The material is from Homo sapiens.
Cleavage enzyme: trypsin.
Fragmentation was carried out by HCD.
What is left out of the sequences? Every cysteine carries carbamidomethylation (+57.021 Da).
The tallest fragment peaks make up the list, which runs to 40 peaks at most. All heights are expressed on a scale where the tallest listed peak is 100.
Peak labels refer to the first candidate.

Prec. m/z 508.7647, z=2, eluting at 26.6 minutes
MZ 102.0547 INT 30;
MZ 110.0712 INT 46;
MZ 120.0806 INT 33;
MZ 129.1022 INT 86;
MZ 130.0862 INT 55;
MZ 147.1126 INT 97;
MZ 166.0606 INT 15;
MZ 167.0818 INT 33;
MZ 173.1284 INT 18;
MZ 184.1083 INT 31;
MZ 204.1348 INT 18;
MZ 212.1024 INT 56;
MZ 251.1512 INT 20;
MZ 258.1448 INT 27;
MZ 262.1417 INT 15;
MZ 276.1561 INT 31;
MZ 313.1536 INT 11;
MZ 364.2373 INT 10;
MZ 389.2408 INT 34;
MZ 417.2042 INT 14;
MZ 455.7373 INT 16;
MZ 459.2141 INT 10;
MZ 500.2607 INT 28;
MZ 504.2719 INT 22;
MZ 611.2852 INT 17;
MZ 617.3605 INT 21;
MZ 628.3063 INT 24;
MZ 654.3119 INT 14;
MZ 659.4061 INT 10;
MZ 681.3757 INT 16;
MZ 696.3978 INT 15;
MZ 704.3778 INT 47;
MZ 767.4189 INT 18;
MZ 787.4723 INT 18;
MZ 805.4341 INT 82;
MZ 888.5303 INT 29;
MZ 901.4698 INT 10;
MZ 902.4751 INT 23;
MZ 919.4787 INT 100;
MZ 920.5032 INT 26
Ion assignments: [(919.48, "y8"), (147.11, "y1"), (129.10, "y1-H2O"), (805.43, "y7"), (212.10, "b2"), (130.09, "y1-NH3"), (704.38, "y6"), (389.24, "y3"), (276.16, "y2"), (184.11, "a2"), (102.05, "immonium E"), (500.26, "parent-NH3 2+"), (258.14, "y2-H2O"), (504.27, "y4"), (617.36, "y5"), (313.15, "b3"), (901.47, "y8-H2O")]
Possible peptides:
#1 PNTSLDLEK, confident
Modifications: none | Chemical formula: C43H73N11O17 | Precursor error: -3.7 ppm | Matched intensity: 63% | Bond coverage: 8 of 8 | Taxon: Homo sapiens | Order taken from the database: none